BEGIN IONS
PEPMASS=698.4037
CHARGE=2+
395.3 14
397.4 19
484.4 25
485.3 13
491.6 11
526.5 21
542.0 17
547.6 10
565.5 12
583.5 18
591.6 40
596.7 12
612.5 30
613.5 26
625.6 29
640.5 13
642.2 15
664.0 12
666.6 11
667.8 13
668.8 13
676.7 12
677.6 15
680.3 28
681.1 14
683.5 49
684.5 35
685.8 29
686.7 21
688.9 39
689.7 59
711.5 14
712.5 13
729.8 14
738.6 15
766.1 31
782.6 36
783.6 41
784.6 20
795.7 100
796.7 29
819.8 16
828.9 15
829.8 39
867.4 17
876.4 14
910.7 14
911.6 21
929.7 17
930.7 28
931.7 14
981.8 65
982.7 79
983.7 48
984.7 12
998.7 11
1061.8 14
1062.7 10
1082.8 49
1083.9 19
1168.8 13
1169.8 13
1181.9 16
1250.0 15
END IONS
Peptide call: LTVTWGIVEHLK, probability 0.99
Precursor error: +0.5 ppm | Backbone bonds with an ion: 9 of 11 | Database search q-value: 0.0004 | Measured neutral mass: 1394.793 Da | Order not fixed by the main ion series: E9-L11
Peak assignments: 795.7 y7; 981.8 y8; 689.7 precursor-H2O 2+; 1082.8 y9; 591.6 y10 2+; 625.6 y5; 796.7 y7 13C; 526.5 y4; 397.4 y3 or b4-H2O; 1083.9 y9 13C; 583.5 b5-H2O; 542.0 y9 2+; 1181.9 y10; 642.2 y11 2+; 738.6 y6; 1250.0 b11; 640.5 b6-H2O; 491.6 y8 2+

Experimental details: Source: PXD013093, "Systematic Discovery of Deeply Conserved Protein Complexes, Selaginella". The sample under study is from Selaginella moellendorffii. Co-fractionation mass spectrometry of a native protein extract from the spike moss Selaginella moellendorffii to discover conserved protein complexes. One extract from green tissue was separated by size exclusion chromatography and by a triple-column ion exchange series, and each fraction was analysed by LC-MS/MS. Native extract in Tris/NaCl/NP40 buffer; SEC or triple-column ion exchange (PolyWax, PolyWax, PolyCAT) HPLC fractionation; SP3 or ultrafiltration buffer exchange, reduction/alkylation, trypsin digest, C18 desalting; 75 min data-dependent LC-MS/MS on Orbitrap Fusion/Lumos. Conditions of this sample: run type: fraction series; material: green tissue; extract: native protein extract, size exclusion chromatography; fraction: SEC fraction 26. Peptides were produced with trypsin as the protease. MS/MS acquired on Orbitrap Fusion Lumos. Fragment m/z values are accurate only to about 0.5.